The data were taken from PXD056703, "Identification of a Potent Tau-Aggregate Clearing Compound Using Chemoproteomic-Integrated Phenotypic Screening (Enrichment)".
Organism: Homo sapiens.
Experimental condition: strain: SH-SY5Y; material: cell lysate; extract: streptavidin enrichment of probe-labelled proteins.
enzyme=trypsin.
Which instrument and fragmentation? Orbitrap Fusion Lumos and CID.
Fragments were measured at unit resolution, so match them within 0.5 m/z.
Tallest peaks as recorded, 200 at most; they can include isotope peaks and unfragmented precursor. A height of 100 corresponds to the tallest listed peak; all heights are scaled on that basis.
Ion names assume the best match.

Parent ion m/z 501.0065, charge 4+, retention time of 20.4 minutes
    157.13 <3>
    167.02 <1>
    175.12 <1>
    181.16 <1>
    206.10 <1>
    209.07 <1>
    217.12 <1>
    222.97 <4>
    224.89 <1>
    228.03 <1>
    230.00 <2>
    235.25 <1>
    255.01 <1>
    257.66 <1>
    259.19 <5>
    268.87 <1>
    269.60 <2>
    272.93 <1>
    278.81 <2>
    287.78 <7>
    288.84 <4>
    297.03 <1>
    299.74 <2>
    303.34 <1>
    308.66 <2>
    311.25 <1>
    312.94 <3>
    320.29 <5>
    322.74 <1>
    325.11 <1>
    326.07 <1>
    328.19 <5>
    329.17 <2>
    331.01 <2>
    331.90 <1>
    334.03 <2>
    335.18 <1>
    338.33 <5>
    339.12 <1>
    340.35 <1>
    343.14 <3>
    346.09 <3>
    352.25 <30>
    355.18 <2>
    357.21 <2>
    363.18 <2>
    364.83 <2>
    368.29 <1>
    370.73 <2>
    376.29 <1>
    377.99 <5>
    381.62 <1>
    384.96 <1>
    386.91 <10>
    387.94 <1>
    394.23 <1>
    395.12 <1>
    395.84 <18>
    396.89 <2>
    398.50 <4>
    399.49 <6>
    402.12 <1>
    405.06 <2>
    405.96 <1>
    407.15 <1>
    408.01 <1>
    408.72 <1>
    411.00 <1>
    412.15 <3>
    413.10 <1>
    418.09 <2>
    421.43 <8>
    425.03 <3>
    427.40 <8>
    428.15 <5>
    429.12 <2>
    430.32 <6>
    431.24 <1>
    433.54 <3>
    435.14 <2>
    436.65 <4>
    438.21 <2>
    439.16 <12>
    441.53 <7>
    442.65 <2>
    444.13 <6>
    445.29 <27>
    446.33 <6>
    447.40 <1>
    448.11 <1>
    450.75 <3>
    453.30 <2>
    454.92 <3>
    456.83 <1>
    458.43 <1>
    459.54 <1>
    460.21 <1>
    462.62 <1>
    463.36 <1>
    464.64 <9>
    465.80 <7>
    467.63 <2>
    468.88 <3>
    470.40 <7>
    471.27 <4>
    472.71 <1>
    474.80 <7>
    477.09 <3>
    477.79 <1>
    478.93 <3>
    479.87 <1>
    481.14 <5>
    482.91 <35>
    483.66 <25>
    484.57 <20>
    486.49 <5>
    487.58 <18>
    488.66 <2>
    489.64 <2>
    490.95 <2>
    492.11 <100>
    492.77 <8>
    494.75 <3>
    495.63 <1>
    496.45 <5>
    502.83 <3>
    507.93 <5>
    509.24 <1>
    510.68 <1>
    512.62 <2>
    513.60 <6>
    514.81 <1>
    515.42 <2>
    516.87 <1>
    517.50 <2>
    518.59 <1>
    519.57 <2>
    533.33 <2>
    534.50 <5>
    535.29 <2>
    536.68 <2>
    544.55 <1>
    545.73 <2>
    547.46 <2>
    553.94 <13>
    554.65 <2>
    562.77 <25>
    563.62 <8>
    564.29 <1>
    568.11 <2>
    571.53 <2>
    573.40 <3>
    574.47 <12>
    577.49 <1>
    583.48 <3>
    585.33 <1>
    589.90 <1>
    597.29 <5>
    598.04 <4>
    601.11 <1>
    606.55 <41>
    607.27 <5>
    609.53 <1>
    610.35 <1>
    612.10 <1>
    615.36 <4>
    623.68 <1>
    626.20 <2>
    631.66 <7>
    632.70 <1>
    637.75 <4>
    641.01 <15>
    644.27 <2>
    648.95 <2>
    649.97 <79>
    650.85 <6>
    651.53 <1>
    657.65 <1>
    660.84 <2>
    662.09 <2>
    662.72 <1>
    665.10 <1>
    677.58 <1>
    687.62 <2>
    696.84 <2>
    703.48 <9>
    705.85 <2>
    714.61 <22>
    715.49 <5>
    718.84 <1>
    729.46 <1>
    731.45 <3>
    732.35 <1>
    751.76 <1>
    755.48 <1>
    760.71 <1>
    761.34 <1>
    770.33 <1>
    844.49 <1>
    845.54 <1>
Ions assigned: 562.77 y(10)++; 606.55 y(11)++ +S; 649.97 y(12)++ +S; 714.61 y(13)++ +E; 445.29 b(2)+ +SK(tmt); 574.47 b(3)+ +E; 703.48 b(4)+ +E; 352.25 b(4)++; 395.84 b(5)++ +S; 439.16 b(6)++ +S; 553.94 y(10)-H2O++; 641.01 y(12)-H2O++; 446.33 b(2)+ M+1
Top candidate: SK(tmt)EESSGTPAHQMNLR
Match probability: 0.99
Could also be: none
PTMs: a TMT 6/10/11-plex tag on K2; Monoisotopic mass: 1999.9948 Da; Mass error: +1.0 ppm; Intensity explained: 32%; Backbone bonds with an ion: 5 of 15; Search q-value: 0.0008; Protein: Fermitin family homolog 2 (FERMT2, Q96AC1); Protein positions: 409-424; Taxon: Homo sapiens; Neutral mass: 1999.997 Da; Order not shown by the fragments: S1-K2, G7-R16